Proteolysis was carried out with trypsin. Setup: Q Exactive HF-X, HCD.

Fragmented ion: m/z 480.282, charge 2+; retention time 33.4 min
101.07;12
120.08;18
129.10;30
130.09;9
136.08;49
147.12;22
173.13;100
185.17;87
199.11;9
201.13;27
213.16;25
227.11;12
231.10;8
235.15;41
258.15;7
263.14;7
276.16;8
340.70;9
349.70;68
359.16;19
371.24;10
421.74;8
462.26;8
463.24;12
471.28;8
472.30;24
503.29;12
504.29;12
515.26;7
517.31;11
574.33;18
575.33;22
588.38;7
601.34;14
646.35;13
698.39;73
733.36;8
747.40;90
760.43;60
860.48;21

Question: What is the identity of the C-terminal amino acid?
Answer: The residue is lysine (K).

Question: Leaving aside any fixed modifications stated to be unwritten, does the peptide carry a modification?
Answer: No reportable modification.

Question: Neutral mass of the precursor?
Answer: Result 958.549 Da; calc: (m/z − 1.00728) × 2.

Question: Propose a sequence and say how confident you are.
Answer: VLTEQIEK
ID confidence: very high, 99%

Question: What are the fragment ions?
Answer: 101.07 immonium Q, 129.10 y1-H2O+, 130.09 y1-NH3+, 147.12 y1+, 185.17 a2+, 213.16 b2+, 258.15 y2-H2O+, 276.16 y2+, 359.16 internal TEQ, 421.74 y7-H2O++, 471.28 precursor-H2O++, 517.31 y4+, 646.35 y5+, 747.40 y6+, 860.48 y7+

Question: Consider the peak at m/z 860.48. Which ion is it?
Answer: For m/z 860.48, the assignment is y7+: the last 7 residues (LTEQIEK), charge 1+.

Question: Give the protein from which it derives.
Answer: Putative tetratricopeptide repeat family protein (YrrB) (BTBSAS_110055, A0A2X0QDH7, Brochothrix thermosphacta), residues 23 to 30; the same sequence is also encoded elsewhere (other genes: 1).

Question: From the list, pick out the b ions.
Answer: b2.

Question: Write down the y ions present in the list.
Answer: y1, y2, y4, y5, y6 and y7.